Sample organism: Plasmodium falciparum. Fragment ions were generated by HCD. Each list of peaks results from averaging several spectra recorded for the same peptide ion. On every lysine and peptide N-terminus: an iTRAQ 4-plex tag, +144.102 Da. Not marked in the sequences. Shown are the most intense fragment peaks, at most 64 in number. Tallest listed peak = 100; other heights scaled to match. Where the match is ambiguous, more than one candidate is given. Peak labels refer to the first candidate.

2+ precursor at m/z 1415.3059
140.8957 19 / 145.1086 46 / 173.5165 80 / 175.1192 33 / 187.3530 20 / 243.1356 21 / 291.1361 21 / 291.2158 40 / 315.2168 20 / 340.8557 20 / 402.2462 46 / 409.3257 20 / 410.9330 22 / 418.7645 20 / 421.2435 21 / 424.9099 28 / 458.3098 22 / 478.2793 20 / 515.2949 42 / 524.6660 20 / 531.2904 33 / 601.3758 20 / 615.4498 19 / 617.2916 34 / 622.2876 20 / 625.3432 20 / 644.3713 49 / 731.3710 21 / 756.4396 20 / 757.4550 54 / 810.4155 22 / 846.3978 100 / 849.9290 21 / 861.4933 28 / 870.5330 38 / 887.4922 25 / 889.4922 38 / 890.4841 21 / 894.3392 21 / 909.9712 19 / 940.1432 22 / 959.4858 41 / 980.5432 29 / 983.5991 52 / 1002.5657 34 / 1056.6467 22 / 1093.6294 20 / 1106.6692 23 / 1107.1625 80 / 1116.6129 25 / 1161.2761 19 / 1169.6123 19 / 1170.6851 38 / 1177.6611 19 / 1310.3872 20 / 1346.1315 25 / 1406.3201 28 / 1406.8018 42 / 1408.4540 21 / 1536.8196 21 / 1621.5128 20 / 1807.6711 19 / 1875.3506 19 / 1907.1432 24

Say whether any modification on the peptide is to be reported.
No, nothing to report.

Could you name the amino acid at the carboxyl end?
Arginine, symbol R.

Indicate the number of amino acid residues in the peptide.
21 residues in total.

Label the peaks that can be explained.
175.1192 y1 +R, 402.2462 y3 +NL, 531.2904 y4 +E, 644.3713 y5 +L, 757.4550 y6 +L, 870.5330 y7 +I, 1056.6467 y9 +SV, 1170.6851 y10 +N, 1107.1625 y17^2, 617.2916 b4, 889.4922 b5 +K, 1002.5657 b6 +I, 1116.6129 b7 +N, 887.4922 b12^2, 980.5432 b14^2 +SV, 1093.6294 b16^2 +IL, 861.4933 a5, 1406.3201 parent-H2O^2, 1406.8018 parent-NH3^2, 145.1086 whole tag, 890.4841 b5 isotope

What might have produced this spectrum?
EVEDKINAAKENSVILLENLR
Conf.: firm, 99%

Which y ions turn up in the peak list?
y1, y3, y4, y5, y6, y7, y9, y10 and y17.